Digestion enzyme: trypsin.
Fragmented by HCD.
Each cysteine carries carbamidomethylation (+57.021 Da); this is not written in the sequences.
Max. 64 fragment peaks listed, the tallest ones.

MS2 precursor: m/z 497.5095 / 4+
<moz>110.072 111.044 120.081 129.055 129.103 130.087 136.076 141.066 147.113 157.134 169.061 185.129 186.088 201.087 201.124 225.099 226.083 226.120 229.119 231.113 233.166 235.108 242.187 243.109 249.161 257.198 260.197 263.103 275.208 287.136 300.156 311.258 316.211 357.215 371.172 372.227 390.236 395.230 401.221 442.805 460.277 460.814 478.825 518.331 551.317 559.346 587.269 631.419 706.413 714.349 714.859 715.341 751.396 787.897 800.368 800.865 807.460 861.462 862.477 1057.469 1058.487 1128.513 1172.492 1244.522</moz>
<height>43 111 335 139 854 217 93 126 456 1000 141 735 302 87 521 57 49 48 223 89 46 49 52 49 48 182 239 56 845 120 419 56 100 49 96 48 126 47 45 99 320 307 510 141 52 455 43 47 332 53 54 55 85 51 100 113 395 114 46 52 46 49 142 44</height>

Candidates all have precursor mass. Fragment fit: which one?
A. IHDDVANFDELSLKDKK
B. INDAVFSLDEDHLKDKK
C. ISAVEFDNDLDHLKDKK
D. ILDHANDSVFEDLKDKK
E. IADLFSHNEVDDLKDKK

Answer: E
Matched b and y ions stand at 6 for A, 6 for B, 7 for C, 6 for D and 10 for E.

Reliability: 99%
Annotated peaks: imm. H at 110.072, imm. F at 120.081, y1-H2O at 129.103, y1-NH3 at 130.087, y1 at 147.113, a2 at 157.134, b2 at 185.129, y2-H2O at 257.198, y2 at 275.208, b3 at 300.156, y5++ at 316.211, int DLK at 357.215, y3-H2O at 372.227, y3 at 390.236, b4-H2O at 395.230, y4 at 518.331, y5 at 631.419, y13++ at 787.897, y7 at 861.462